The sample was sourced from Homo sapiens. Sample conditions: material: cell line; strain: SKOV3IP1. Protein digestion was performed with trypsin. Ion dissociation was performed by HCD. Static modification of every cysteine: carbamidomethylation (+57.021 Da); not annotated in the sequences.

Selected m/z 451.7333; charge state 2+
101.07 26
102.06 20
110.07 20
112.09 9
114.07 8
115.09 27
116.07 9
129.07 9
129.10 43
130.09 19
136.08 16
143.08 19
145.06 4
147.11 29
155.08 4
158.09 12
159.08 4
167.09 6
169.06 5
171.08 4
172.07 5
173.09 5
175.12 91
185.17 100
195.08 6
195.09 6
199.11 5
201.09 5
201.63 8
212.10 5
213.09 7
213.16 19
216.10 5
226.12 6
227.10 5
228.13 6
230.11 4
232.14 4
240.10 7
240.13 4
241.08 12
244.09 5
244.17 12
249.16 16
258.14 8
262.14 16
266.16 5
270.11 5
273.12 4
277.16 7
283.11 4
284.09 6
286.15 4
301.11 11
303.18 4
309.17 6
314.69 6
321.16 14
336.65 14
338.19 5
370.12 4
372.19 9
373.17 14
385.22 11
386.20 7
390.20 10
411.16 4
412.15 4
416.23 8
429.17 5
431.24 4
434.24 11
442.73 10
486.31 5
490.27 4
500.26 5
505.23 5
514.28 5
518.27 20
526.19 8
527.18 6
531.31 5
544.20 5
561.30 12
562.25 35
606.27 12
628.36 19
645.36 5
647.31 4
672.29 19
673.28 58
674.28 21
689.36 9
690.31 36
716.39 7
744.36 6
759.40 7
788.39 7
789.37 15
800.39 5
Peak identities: 147.11 -> y1; 262.14 -> y2; 390.20 -> y3; 505.23 -> y4; 562.25 -> y5; 690.31 -> y6; 789.37 -> y7; 213.16 -> b2; 129.10 -> y1-H2O; 130.09 -> y1-NH3; 372.19 -> y3-H2O; 373.17 -> y3-NH3; 673.28 -> y6-NH3; 336.65 -> y6-H2O²⁺; 185.17 -> a2; 442.73 -> p-H2O²⁺; 301.11 -> int. QGD; 429.17 -> int. QGDQ; 101.07 -> imm Q
Top candidate: LVQGDQDK
P(correct): 0.99
Elemental formula: C37H63N11O15
Calculated monoisotopic mass: 901.4505 Da
Bond coverage: 7 of 7
Protein match: Calcium-binding and coiled-coil domain-containing protein 2 (CALCOCO2, Q13137)
Protein's organism: Homo sapiens
Order not fixed by the main ion series: none